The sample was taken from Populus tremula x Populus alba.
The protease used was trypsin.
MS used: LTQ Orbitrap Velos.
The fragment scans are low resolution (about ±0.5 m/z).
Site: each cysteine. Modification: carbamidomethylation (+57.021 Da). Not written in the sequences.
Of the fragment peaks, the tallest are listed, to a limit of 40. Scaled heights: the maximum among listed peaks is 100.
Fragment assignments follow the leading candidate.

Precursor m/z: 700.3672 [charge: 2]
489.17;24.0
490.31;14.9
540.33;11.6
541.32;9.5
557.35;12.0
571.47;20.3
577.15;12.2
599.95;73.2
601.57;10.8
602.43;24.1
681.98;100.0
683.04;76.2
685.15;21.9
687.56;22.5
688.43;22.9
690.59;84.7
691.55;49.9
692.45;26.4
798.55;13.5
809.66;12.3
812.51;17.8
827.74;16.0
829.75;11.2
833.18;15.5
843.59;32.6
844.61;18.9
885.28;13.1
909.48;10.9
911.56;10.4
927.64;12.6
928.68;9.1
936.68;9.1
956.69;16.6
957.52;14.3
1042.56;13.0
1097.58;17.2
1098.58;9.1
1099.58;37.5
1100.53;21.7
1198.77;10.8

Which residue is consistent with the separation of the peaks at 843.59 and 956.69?
The gap amounts to 113.10; the matching residue is leucine or isoleucine (L/I) at residue mass 113.08.

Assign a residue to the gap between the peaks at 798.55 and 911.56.
Observed difference: 113.01. Matching residue: leucine or isoleucine (L/I). Residue mass: 113.08.

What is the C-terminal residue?
Arginine, R.

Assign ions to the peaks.
- 540.33: b5-NH3
- 557.35: b5
- 599.95: y10²⁺
- 602.43: y5
- 798.55: b7
- 843.59: y7
- 844.61: y7 M+1
- 911.56: b8
- 956.69: y8
- 1198.77: y10

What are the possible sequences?
SNNQIQILNAER
Posterior probability: 99%